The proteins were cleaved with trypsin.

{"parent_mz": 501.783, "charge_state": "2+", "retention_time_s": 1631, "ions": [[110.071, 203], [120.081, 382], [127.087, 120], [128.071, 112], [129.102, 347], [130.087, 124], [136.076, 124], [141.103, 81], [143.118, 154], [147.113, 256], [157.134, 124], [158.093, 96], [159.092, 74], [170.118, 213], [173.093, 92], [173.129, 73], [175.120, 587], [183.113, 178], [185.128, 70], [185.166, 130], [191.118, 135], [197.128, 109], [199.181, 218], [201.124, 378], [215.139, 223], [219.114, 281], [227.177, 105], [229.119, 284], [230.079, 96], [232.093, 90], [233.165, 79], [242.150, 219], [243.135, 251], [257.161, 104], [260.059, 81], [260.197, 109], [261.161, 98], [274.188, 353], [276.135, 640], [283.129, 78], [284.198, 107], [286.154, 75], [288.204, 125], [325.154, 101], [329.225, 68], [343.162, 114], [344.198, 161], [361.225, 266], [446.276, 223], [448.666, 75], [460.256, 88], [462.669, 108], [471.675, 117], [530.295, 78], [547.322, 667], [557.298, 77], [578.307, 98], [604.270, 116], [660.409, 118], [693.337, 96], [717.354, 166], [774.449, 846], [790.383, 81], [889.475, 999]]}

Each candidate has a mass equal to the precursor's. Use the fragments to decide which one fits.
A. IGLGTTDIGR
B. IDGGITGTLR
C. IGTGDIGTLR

Candidate B, IDGGITGTLR. The number of matched b and y ions is 4 for A, 10 for B and 5 for C.

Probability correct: 0.99
Labelled peaks:
158.093  y1-NH3
175.120  y1
201.124  a2
229.119  b2
230.079  int(DGG)
288.204  y2
325.154  b4-H2O
343.162  b4
446.276  y4
530.295  y5-NH3
547.322  y5
557.298  b6
660.409  y6
774.449  y8
889.475  y9